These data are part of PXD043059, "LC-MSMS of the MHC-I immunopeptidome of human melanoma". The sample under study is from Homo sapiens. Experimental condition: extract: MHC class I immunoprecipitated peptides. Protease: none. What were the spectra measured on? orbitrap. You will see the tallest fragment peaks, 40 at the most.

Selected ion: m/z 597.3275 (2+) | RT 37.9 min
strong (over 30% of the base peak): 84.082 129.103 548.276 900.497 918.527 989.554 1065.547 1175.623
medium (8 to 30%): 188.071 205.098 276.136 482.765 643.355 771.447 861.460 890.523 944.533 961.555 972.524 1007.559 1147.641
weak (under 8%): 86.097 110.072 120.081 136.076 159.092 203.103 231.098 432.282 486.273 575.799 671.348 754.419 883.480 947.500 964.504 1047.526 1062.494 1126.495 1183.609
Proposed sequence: KTQREKFAW (very high)
PTMs: none
Calculated monoisotopic mass: 1192.6353 Da
Precursor mass error: +4.3 ppm
Matched intensity: 54%
Protein: DNA topoisomerase 1 (TOP1, P11387)
Residues: 746-754
Neutral mass: 1192.640 Da
Residues the ladder does not order: Q3-E5
Assignments: imm. K-NH3 = 84.082, imm. F = 120.081, imm. W = 159.092, y1 = 205.098, y2 = 276.136, b8-H2O²⁺ = 486.273, b5 = 643.355, b6-NH3 = 754.419, b6 = 771.447, a7 = 890.523, b7 = 918.527, a8 = 961.555, y7 = 964.504, b8-NH3 = 972.524, b8 = 989.554, y8 = 1065.547